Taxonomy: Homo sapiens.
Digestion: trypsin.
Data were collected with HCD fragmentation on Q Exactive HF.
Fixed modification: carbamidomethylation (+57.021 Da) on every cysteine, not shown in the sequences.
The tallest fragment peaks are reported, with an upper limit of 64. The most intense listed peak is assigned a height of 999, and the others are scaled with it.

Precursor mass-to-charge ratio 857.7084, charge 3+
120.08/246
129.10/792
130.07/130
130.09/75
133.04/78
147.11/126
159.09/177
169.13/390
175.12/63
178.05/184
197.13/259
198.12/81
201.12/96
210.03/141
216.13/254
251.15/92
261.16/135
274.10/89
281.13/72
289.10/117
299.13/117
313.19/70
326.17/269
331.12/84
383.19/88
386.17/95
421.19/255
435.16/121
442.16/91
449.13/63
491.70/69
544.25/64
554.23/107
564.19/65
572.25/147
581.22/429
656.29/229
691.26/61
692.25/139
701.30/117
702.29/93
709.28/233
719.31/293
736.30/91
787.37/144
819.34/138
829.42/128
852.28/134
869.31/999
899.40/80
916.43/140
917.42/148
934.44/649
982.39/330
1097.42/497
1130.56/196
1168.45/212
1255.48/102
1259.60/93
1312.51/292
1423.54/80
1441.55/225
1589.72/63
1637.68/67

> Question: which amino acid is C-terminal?
It is lysine (K).

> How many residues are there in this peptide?
Peptide length = 22 residues.

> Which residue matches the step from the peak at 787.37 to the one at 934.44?
The gap is 147.07, which matches phenylalanine (F), residue mass 147.07.

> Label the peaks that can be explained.
F immonium (120.08), y1-H2O (129.10), y1-NH3 (130.09), C(cam) immonium (133.04), y1 (147.11), W immonium (159.09), internal-PV-CO (169.13), internal-PV (197.13), b2-H2O (198.12), b2 (216.13), y2 (261.16), internal-EGS (274.10), internal-PSN-H2O (281.13), internal-CQ (289.10), internal-PSN (299.13), b3 (313.19), internal-PVE (326.17), internal-GSAD (331.12), b4-NH3 (383.19), internal-PSNS (386.17), y3 (421.19), y6++ (435.16), internal-CQC (449.13), y7++ (491.70), y4-NH3 (564.19), internal-PSNSW (572.25), y4 (581.22), y5-NH3 (692.25), y5 (709.28), internal-PSNSWF (719.31), b7 (787.37), y14++ (819.34), y6-NH3 (852.28), y6 (869.31), b8-H2O (916.43), b8-NH3 (917.42), b8 (934.44), y7 (982.39), y8 (1097.42), b10 (1130.56), y9 (1168.45), y10 (1255.48), b11 (1259.60), y11 (1312.51), y12-H2O (1423.54), y12 (1441.55), b15 (1589.72), y14 (1637.68)

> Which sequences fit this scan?
SKPSNSWFPVEGSADICQCCNK 0.99